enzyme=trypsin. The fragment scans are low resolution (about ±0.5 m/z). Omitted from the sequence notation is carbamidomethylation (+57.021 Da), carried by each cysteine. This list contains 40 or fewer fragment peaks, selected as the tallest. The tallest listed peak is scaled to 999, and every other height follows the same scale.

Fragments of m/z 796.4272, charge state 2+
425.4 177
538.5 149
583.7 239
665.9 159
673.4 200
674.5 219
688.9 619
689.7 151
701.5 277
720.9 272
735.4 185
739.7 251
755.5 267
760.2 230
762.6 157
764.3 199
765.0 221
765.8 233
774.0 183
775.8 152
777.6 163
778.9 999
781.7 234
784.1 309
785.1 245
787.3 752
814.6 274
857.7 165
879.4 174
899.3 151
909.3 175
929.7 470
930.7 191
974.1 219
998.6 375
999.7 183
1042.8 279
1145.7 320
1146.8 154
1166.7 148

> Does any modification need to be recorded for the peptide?
Negative.

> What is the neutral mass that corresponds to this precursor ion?
From (m/z − 1.00728) × 2 we get 1590.840 Da.

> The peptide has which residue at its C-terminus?
Arginine (R).

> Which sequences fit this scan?
LGTDYLDLYIIHR
Est. probability: 0.99

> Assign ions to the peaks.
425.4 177 y3
538.5 149 y4
583.7 239 ?
665.9 159 ?
673.4 200 ?
674.5 219 ?
688.9 619 ?
689.7 151 ?
701.5 277 y5
720.9 272 ?
735.4 185 ?
739.7 251 ?
755.5 267 ?
760.2 230 ?
762.6 157 ?
764.3 199 ?
765.0 221 ?
765.8 233 ?
774.0 183 ?
775.8 152 ?
777.6 163 ?
778.9 999 ?
781.7 234 ?
784.1 309 ?
785.1 245 ?
787.3 752 precursor-H2O^2
814.6 274 y6
857.7 165 ?
879.4 174 ?
899.3 151 ?
909.3 175 ?
929.7 470 y7
930.7 191 y7 iso1
974.1 219 ?
998.6 375 ?
999.7 183 ?
1042.8 279 y8
1145.7 320 ?
1146.8 154 ?
1166.7 148 ?